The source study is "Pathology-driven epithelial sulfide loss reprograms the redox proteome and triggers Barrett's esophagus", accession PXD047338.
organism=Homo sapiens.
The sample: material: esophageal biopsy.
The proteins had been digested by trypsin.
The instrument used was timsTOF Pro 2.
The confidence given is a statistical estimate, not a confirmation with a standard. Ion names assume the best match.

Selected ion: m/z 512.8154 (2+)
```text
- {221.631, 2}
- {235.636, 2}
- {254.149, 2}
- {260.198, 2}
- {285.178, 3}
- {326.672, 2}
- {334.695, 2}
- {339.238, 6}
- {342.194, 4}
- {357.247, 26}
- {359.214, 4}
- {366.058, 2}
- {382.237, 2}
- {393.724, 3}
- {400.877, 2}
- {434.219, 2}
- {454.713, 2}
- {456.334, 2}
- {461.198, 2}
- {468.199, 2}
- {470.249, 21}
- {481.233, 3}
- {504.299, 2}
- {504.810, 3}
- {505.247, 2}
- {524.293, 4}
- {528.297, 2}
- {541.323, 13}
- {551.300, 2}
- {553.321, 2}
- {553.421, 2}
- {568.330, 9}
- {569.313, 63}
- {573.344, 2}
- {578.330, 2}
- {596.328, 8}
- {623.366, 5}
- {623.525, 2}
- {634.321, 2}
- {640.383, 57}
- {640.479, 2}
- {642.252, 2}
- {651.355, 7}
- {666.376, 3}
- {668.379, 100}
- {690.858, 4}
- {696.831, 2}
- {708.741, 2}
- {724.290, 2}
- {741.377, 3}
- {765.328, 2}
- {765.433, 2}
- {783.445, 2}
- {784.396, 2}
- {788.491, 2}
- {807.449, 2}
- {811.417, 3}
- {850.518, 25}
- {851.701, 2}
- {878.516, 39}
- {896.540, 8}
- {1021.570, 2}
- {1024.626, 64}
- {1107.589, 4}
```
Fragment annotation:
260.20,y2
334.70,b6++
339.24,y3-H2O
342.19,b3
357.25,y3
470.25,b4
504.30,precursor-NH3++
551.30,b5-H2O
569.31,b5
640.38,a6
651.36,b6-NH3
668.38,b6
765.43,b7
850.52,a8
878.52,b8
1024.63,precursor
Leading candidate: RGQQVVPLK
How sure: 99%
Chemical formula: C45H81N15O12; Explained intensity: 75%; Observed mass: 1023.616 Da; Order not fixed by the main ion series: R1-Q3